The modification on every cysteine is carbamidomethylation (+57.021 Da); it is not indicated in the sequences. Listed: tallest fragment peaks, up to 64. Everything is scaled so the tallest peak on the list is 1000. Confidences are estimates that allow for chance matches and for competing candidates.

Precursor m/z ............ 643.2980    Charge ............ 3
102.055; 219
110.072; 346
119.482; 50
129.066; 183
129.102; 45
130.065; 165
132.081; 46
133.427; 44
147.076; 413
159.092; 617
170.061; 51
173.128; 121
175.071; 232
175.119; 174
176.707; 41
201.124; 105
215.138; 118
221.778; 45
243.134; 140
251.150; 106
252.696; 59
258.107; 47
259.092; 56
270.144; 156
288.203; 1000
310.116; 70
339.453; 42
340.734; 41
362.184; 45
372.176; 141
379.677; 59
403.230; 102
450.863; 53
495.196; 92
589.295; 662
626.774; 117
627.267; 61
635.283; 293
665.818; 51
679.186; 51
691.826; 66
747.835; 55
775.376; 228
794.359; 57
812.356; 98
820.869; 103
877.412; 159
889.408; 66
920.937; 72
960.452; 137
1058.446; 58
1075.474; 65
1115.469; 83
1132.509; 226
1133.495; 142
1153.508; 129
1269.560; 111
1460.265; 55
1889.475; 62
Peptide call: SSLEELHGDANWGEDLR
Conf.: 0.99
Molecular formula: C81H122N24O31
Theoretical neutral mass: 1926.8708 Da
Precursor error: +0.7 ppm
Explained intensity: 81%
Protein match: SUN domain-containing protein 2 (SUN2, Q9UH99)
Organism: Homo sapiens
What each peak is:
102.055; 219 immonium E
110.072; 346 immonium H
119.482; 50 unassigned
129.066; 183 unassigned
129.102; 45 unassigned
130.065; 165 unassigned
132.081; 46 unassigned
133.427; 44 unassigned
147.076; 413 a2
159.092; 617 immonium W
170.061; 51 unassigned
173.128; 121 int SL-CO
175.071; 232 b2
175.119; 174 y1
176.707; 41 unassigned
201.124; 105 int SL
215.138; 118 int LE-CO
221.778; 45 unassigned
243.134; 140 int LE
251.150; 106 int LH
252.696; 59 unassigned
258.107; 47 unassigned
259.092; 56 int EE
270.144; 156 b3-H2O
288.203; 1000 y2
310.116; 70 int HGD
339.453; 42 unassigned
340.734; 41 unassigned
362.184; 45 unassigned
372.176; 141 int LEE
379.677; 59 y6-NH3 2+
403.230; 102 y3
450.863; 53 unassigned
495.196; 92 unassigned
589.295; 662 y5
626.774; 117 y11-NH3 2+
627.267; 61 unassigned
635.283; 293 y11 2+
665.818; 51 unassigned
679.186; 51 unassigned
691.826; 66 y12 2+
747.835; 55 y13-NH3 2+
775.376; 228 y6
794.359; 57 unassigned
812.356; 98 y14-NH3 2+
820.869; 103 y14 2+
877.412; 159 y15 2+
889.408; 66 y7
920.937; 72 unassigned
960.452; 137 y8
1058.446; 58 y9-NH3
1075.474; 65 y9
1115.469; 83 y10-NH3
1132.509; 226 y10
1133.495; 142 unassigned
1153.508; 129 b11
1269.560; 111 y11
1460.265; 55 unassigned
1889.475; 62 unassigned

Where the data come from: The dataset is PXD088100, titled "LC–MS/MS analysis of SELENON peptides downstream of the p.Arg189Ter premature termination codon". The sample analysed here came from Homo sapiens. Recorded for this sample: strain: HEK293; material: cultured cells; genotype: expressing SELENON R189* nonsense variant (FLAG-tagged); treatment: sodium selenite; dose: 1 µM; extract: whole-cell lysate, gel-separated. Digest: trypsin. Fragmentation: HCD; instrument: Q Exactive.